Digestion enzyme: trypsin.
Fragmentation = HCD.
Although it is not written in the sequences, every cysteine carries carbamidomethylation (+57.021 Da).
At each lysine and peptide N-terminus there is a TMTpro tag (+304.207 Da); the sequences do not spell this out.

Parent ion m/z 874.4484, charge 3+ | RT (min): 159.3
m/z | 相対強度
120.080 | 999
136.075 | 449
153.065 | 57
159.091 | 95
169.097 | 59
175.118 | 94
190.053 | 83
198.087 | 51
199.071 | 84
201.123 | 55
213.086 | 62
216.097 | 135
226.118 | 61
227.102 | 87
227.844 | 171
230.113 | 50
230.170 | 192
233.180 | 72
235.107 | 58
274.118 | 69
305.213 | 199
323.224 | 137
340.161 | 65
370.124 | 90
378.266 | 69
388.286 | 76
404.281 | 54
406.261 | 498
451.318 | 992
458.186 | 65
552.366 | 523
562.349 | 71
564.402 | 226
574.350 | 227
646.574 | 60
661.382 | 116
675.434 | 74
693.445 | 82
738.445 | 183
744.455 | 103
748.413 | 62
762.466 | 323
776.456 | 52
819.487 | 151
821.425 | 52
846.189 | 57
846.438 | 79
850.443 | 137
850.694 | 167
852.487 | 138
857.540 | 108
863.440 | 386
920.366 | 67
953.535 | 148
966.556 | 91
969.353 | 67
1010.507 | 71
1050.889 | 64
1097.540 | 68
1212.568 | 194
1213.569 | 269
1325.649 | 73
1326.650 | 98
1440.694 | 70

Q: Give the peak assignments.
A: 451.32 y1 +K | 552.37 y2 +T | 738.45 y3 +W | 852.49 y4 +N | 953.54 y5 +T | 406.26 b1 +T | 574.35 b3 +PA | 661.38 b4 +S | 748.41 b5 +S | 863.44 b6 +D | 1010.51 b7 +F | 1097.54 b8 +S | 1212.57 b9 +D | 1325.65 b10 +L | 378.27 a1 | 169.10 int(PA) | 198.09 int(NT-H2O) | 216.10 int(NT) | 230.11 int(TQ) | 235.11 int(FS) | 458.19 int(PASSD) | 120.08 imm(F) | 159.09 imm(W) | 305.21 whole tag | 1213.57 b9+i | 1326.65 b10+i

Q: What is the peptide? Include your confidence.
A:
1. TPASSDFSDLNTQTNWTK	0.99

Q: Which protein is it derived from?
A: NHS-like protein 1 (NHSL1, Q5SYE7), residues 180 to 197.